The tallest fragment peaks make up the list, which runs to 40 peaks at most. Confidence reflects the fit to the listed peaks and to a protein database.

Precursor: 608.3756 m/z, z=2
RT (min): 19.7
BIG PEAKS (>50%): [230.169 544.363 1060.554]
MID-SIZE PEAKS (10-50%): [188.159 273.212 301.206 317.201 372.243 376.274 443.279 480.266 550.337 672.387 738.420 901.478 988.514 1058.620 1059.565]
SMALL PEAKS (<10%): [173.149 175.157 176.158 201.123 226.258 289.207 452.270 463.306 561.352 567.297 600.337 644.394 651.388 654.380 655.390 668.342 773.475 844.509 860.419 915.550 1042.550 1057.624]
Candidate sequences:
* (tmt)-AAATQPAK(tmt) (0.99)
Monoisotopic mass: 1214.7389 Da
Precursor error: -1.8 ppm
Cleavages seen: 5 of 7
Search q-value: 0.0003
Protein: E3 ISG15--protein ligase HERC5 (HERC5, Q9UII4)
Position in protein: 20-27
Precursor neutral mass: 1214.737 Da
Order not shown by the fragments: T4-Q5, P6-A7
Assignments:
- 376.274: y1
- 544.363: y3
- 773.475: y5
- 844.509: y6
- 915.550: y7
- 301.206: b1
- 372.243: b2
- 443.279: b3
- 672.387: b5
- 655.390: y4-NH3
- 654.380: b5-H2O
- 273.212: a1
- 644.394: a5
- 230.169: whole tag

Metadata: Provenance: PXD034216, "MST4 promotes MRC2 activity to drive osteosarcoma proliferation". The origin of the sample is Homo sapiens. Experimental condition: strain: SaOS-2; material: osteosarcoma cells; tmt mix: MST4 overexpression and empty vector control, three replicates each. Digestion: trypsin. MS2 spectra: HCD, acquired on Orbitrap Fusion.